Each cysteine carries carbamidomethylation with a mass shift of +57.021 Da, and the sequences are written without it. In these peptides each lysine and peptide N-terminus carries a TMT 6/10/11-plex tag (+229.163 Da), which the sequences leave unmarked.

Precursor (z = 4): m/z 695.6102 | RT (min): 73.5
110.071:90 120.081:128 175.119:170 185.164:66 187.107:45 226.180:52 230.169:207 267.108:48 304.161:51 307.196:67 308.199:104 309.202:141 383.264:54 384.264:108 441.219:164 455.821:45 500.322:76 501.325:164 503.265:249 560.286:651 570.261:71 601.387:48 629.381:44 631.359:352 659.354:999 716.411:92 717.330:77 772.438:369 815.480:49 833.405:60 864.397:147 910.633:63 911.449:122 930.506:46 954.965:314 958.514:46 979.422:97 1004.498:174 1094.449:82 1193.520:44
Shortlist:
* SADGVIVSGVKDVDDFFEHER 99%
Share of listed intensity explained: 81% | Bond coverage: 16 of 20 | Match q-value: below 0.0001 | Protein: Sorting nexin-6 (Snx6, Q6P8X1) | Stretches of unproven order: S1-D3, G9-V10, K11-D12
Fragment assignments: [(110.07, "H immonium"), (120.08, "F immonium"), (175.12, "y(1)"), (187.11, "internal VS"), (230.17, "tag ion"), (267.11, "internal EH"), (304.16, "y(2)"), (441.22, "y(3)"), (503.27, "b(3)"), (560.29, "b(4)"), (570.26, "y(4)"), (601.39, "internal SGVK"), (629.38, "internal GVKD"), (631.36, "a(5)"), (659.35, "b(5)"), (717.33, "y(5)"), (772.44, "b(6)"), (833.41, "y(11)(2+)"), (864.40, "y(6)"), (911.45, "y(13)(2+)"), (954.97, "y(14)(2+)"), (958.51, "b(15)(2+)"), (979.42, "y(7)"), (1004.50, "y(15)(2+)"), (1094.45, "y(8)"), (1193.52, "y(9)")]

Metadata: Material from Mus musculus was analysed. Recorded for this sample: material: CD4+ T cell blasts; extract: streptavidin affinity purification; mixed: p110δ-AviTag vs control pull-down, unstimulated vs TCR-stimulated. Digestion enzyme: trypsin. The instrument was Q Exactive Plus, and the fragmentation method was HCD.